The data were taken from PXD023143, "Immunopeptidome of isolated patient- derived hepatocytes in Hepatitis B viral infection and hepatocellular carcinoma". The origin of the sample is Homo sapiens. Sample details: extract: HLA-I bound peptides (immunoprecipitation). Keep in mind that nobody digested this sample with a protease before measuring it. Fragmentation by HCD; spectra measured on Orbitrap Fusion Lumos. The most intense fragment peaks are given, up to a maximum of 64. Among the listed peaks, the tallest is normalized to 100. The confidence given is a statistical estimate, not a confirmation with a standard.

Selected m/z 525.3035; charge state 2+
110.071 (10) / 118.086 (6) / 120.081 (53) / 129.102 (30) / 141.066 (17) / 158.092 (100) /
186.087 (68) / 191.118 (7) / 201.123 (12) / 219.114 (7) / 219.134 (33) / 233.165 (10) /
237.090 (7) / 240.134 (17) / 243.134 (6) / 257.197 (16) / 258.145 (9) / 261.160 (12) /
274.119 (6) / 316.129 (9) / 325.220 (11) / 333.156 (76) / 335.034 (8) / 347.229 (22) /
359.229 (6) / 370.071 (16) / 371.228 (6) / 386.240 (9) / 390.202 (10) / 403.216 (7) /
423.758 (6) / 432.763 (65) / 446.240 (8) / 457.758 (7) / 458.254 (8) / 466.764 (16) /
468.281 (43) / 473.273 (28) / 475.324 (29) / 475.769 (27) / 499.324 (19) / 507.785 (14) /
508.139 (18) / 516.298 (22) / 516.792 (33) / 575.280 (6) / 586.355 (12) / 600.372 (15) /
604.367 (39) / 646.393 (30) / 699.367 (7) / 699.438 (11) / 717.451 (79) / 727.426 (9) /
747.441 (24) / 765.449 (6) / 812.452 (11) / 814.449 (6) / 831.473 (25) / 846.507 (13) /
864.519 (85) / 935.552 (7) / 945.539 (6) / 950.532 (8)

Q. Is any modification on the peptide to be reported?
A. None.

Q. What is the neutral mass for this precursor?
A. It comes to 1048.592 Da, via (m/z − 1.00728) × 2.

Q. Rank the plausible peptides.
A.
1. NAFLEKKTV (confidence 99%)

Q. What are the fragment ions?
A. 118.086 (y1) | 120.081 (Imm-F) | 158.092 (a2) | 186.087 (b2) | 191.118 (internal AF-CO) | 201.123 (y2-H2O) | 219.114 (internal AF) | 219.134 (y2) | 233.165 (internal FL-CO) | 240.134 (internal EK-H2O) | 243.134 (internal LE) | 257.197 (internal KK) | 258.145 (internal EK) | 261.160 (internal FL) | 316.129 (b3-NH3) | 333.156 (b3) | 347.229 (y3) | 359.229 (y6++) | 371.228 (internal LEK) | 386.240 (internal EKK) | 390.202 (internal FLE) | 423.758 (y7-H2O++) | 432.763 (y7++) | 446.240 (b4) | 457.758 (b8-H2O++) | 458.254 (b8-NH3++) | 466.764 (b8++) | 468.281 (y8++) | 475.324 (y4) | 499.324 (internal LEKK) | 516.298 (p-H2O++) | 516.792 (p-NH3++) | 575.280 (b5) | 586.355 (y5-H2O) | 604.367 (y5) | 699.438 (y6-H2O) | 717.451 (y6) | 814.449 (b7-NH3) | 831.473 (b7) | 846.507 (y7-H2O) | 864.519 (y7) | 935.552 (y8)

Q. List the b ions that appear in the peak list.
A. b2, b3, b4, b5, b7 and b8.